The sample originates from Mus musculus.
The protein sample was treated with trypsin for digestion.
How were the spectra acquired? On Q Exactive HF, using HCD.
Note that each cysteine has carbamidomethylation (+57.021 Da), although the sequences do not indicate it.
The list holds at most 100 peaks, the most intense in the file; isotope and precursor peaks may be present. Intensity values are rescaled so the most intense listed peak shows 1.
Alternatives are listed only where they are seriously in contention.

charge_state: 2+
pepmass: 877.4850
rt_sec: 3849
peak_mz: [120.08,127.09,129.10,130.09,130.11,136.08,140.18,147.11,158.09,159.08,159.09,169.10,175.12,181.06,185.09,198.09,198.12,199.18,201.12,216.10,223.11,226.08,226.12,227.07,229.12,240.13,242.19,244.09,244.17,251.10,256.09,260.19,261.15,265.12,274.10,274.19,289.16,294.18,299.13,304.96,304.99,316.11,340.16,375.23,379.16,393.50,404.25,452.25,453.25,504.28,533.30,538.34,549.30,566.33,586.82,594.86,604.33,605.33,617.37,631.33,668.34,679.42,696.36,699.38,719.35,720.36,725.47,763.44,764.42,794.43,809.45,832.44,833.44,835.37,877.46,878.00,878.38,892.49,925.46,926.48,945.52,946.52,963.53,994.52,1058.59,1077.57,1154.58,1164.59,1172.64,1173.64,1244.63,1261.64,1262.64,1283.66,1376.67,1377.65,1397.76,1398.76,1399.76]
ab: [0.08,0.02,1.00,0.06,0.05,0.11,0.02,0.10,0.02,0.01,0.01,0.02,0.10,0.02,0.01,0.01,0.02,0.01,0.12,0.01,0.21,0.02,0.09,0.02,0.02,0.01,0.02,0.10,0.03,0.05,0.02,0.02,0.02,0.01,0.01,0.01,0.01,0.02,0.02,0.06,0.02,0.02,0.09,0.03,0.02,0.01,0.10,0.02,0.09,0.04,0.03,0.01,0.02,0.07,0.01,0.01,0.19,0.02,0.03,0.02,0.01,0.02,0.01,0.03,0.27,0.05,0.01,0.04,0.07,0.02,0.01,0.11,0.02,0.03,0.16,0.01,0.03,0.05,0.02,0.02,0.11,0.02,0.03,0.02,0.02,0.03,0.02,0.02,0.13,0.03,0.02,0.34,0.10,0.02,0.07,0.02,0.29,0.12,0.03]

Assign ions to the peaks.
147.11 -> y1 | 260.19 -> y2 | 404.25 -> y4 | 533.30 -> y5 | 604.33 -> y6 | 719.35 -> y7 | 832.44 -> y8 | 945.52 -> y9 | 1058.59 -> y10 | 1172.64 -> y11 | 586.82 -> y11^2 | 1397.76 -> y13 | 699.38 -> y13^2 | 763.44 -> y14^2 | 229.12 -> b2 | 696.36 -> b6 | 809.45 -> b7 | 129.10 -> y1-H2O | 130.09 -> y1-NH3 | 242.19 -> y2-H2O | 1283.66 -> y12-NH3 | 201.12 -> a2 | 256.09 -> internal EGS-H2O | 274.10 -> internal EGS | 316.11 -> internal N[+0.9840]AE | 340.16 -> internal PQN | 453.25 -> internal PQNL | 566.33 -> internal PQNLL | 679.42 -> internal PQNLLI | 130.11 -> y1-H2O+i | 605.33 -> y6+i | 720.36 -> y7+i | 833.44 -> y8+i | 1173.64 -> y11+i | 1398.76 -> y13+i | 1399.76 -> y13+2i

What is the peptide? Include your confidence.
DLKPQNLLIN[+0.9840]AEGSIK - 99%

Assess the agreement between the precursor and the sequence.
The calculated value is m/z 877.4884, and the resulting error is -3.8 ppm.

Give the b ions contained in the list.
b2, b6 and b7.

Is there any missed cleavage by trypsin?
No.

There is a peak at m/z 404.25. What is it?
Ion: y4. m/z: 404.25. Corresponds to the last 4 residues (GSIK), charge 1+.